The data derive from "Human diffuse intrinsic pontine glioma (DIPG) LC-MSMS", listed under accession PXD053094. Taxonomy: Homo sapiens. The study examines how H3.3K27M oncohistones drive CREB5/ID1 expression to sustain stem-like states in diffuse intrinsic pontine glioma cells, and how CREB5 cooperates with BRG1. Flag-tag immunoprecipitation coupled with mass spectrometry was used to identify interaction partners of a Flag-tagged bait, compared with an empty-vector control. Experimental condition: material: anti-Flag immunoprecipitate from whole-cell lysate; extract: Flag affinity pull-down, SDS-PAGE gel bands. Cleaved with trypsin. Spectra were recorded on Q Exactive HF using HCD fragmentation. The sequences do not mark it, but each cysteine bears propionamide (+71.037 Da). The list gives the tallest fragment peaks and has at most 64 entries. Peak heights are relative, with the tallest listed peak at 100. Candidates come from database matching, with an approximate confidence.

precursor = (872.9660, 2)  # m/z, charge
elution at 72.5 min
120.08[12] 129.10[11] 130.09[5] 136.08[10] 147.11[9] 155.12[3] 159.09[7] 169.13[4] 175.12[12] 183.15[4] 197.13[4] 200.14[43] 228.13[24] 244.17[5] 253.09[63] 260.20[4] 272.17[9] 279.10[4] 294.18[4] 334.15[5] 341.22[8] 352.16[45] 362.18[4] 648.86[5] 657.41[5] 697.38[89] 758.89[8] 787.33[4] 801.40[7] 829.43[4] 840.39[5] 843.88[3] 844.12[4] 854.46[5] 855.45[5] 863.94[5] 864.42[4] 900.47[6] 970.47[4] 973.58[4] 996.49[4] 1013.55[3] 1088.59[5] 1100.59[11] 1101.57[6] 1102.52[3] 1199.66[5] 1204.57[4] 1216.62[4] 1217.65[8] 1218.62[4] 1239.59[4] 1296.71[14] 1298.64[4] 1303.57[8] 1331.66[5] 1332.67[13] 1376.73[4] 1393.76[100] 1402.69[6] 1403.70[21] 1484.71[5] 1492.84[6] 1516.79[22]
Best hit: DHVPPVSLVCQNIPR (0.99)
Monoisotopic mass: 1743.9090 Da
Precursor error: +4.8 ppm
Protein: Large subunit GTPase 1 homolog (LSG1, Q9H089)
Position in protein: 466-480
Protein's organism: Homo sapiens
Precursor neutral mass: 1743.917 Da
Order not fixed by the main ion series: D1-H2, C10-I13
Peak assignments:
1393.76  y12
697.38  y12++
253.09  b2
352.16  b3
200.14  internal NI-CO
228.13  internal NI
1296.71  y11
175.12  y1
1100.59  y9
272.17  y2
801.40  y6
1492.84  y13
900.47  y7
1199.66  y10
334.15  b3-H2O
648.86  y11++
197.13  internal VP
1376.73  y12-NH3
294.18  internal VPP
169.13  internal VP-CO
1013.55  y8